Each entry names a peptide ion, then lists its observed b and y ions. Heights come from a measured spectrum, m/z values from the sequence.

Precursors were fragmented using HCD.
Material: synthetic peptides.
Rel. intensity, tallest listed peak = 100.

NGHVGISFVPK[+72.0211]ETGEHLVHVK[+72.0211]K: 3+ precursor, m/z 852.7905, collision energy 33
147.113 12 y1
347.229 37 y2
446.297 18 y3
466.787 6 y7 2+
583.356 20 y4
610.343 9 y10 2+
674.865 2 y11 2+
682.425 11 y5
774.923 5 y12 2+
795.509 9 y6
823.449 100 y13 2+
872.983 14 y14 2+
932.568 12 y7
990.033 13 y16 2+
1046.575 4 y17 2+
1075.086 20 y18 2+
1118.632 15 y9
1124.620 9 y19 2+
1219.679 13 y10
1348.722 20 y11
1548.838 8 y12
1645.891 67 y13

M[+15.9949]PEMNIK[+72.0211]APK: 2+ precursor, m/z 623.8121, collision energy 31
147.113 3 y1
244.166 9 y2
245.095 3 b2
315.203 3 y3
374.138 1 b3
515.319 3 y4
550.294 3 y9 2+
550.759 1 b9 2+
619.221 1 b5
628.403 1 y5
732.305 2 b6
742.446 1 y6
873.486 1 y7
932.422 1 b7
1002.529 1 y8
1003.459 100 b8
1099.582 1 y9

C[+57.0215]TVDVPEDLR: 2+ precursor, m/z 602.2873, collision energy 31
175.119 41 y1
262.086 36 b2
288.203 44 y2
315.166 8 y5 2+
403.230 8 y3
476.181 26 b4
575.249 2 b5
629.325 100 y5
672.302 2 b6
728.394 32 y6
843.421 52 y7
942.489 44 y8
1043.537 10 y9

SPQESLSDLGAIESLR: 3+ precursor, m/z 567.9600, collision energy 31
175.119 55 y1
288.203 4 y2
309.184 21 y5 2+
344.703 4 y6 2+
375.235 42 y3
442.193 18 b4
504.278 100 y4
529.225 16 b5
530.785 1 y10 2+
587.327 3 y11 2+
617.362 77 y5
688.399 24 y6
729.341 4 b7
745.420 59 y7
844.368 46 b8
858.504 36 y8
957.452 3 b9
973.531 3 y9
1014.474 10 b10
1085.511 8 b11

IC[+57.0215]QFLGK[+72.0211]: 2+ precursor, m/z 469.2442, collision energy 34
276.155 85 y2
389.239 62 y3
536.308 100 y4
664.366 61 y5